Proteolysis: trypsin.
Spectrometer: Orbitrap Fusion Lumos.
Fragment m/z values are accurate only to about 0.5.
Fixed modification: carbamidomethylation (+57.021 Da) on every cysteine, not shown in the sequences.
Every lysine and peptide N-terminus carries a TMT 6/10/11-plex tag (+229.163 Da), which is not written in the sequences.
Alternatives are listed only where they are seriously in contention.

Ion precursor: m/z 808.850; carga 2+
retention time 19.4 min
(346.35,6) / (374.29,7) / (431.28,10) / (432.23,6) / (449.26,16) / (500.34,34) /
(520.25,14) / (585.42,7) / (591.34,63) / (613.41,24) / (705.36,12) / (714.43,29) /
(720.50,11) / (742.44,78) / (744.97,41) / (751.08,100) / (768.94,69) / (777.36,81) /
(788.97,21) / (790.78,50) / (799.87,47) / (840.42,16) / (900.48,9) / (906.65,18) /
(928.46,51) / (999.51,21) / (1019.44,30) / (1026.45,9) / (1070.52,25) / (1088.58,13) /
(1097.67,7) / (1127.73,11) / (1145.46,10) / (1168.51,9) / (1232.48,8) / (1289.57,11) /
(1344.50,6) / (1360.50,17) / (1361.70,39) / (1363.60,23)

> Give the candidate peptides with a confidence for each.
GSGS[Phospho]LEGEAAGCGR
Confidence in the match: 95%

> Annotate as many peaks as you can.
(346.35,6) a_2 / (374.29,7) b_2 / (431.28,10) b_3 / (432.23,6) ? / (449.26,16) y_4 / (500.34,34) b_4-H3PO4 /
(520.25,14) y_5 / (585.42,7) ? / (591.34,63) y_6 / (613.41,24) b_5-H3PO4 / (705.36,12) ? / (714.43,29) ? /
(720.50,11) y_7 / (742.44,78) b_6-H3PO4 / (744.97,41) ? / (751.08,100) ? / (768.94,69) ? / (777.36,81) y_8 /
(788.97,21) ? / (790.78,50) ? / (799.87,47) prec-H2O^2 / (840.42,16) b_6 / (900.48,9) ? / (906.65,18) ? /
(928.46,51) b_8-H3PO4 / (999.51,21) b_9-H3PO4 / (1019.44,30) y_10 / (1026.45,9) b_8 / (1070.52,25) b_10-H3PO4 / (1088.58,13) y_11-H3PO4 /
(1097.67,7) b_9 / (1127.73,11) b_11-H3PO4 / (1145.46,10) y_12-H3PO4 / (1168.51,9) b_10 / (1232.48,8) y_13-H3PO4 / (1289.57,11) ? /
(1344.50,6) b_13-H3PO4 / (1360.50,17) ? / (1361.70,39) ? / (1363.60,23) ?

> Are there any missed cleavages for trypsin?
There are none.

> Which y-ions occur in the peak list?
y4, y5, y6, y7, y8 and y10.